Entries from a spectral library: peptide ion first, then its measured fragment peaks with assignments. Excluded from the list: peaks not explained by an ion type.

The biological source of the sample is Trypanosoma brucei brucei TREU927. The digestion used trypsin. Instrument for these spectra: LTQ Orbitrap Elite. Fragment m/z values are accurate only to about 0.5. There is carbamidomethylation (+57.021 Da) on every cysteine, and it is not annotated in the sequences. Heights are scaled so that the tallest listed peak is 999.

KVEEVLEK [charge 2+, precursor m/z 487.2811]
[147.15,64][y(1)] [210.20,31][b(2)-H2O] [211.22,48][b(2)-NH3] [228.20,73][b(2)] [258.15,122][y(2)-H2O]
[276.21,71][y(2)] [339.27,47][b(3)-H2O] [357.32,62][b(3)] [389.24,85][y(3)] [469.17,82][b(4)-NH3]
[585.43,70][b(5)] [617.36,165][y(5)] [618.38,36][y(5) isotope] [698.47,72][b(6)] [728.46,69][y(6)-H2O]
[746.40,751][y(6)] [747.46,216][y(6) isotope] [845.47,999][y(7)] [846.49,340][y(7) isotope]
Chance of being right: 0.99